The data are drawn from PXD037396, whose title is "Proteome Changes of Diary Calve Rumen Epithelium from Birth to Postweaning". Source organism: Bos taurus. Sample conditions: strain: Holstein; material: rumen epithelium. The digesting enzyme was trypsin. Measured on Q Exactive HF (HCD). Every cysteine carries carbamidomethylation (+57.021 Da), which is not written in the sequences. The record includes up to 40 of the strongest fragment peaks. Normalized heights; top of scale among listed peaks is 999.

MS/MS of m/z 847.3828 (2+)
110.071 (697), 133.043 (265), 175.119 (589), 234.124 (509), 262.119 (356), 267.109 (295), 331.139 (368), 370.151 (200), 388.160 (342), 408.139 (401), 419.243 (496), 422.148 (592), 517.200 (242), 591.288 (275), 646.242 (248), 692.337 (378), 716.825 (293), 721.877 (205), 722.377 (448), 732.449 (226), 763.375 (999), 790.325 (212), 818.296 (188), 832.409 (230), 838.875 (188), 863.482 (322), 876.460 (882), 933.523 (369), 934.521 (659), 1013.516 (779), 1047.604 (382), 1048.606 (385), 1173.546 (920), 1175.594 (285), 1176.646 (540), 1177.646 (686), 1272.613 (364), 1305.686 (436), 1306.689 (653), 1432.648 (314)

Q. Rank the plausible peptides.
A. NFCVCHLATGDMLR
Chance of being right: 99%

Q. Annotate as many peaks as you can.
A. y1 at 175.119, y3 at 419.243, y5 at 591.288, y6 at 692.337, y7 at 763.375, y8 at 876.460, y9 at 1013.516, y10 at 1173.546, y11 at 1272.613, y12 at 1432.648, y12++ at 716.825, b2 at 262.119, b3 at 422.148, b6 at 818.296, a2 at 234.124, precursor-NH3++ at 838.875, Imm-H at 110.071, Imm-C(cam) at 133.043

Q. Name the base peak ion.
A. The identity of the m/z 763.375 peak is y7: the last 7 residues (ATGDMLR), charge 1+.

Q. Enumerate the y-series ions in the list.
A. y1, y3, y5, y6, y7, y8, y9, y10, y11 and y12.

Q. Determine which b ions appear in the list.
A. b2, b3 and b6.

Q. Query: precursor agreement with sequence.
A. Expected m/z 847.3840; deviation -1.4 ppm.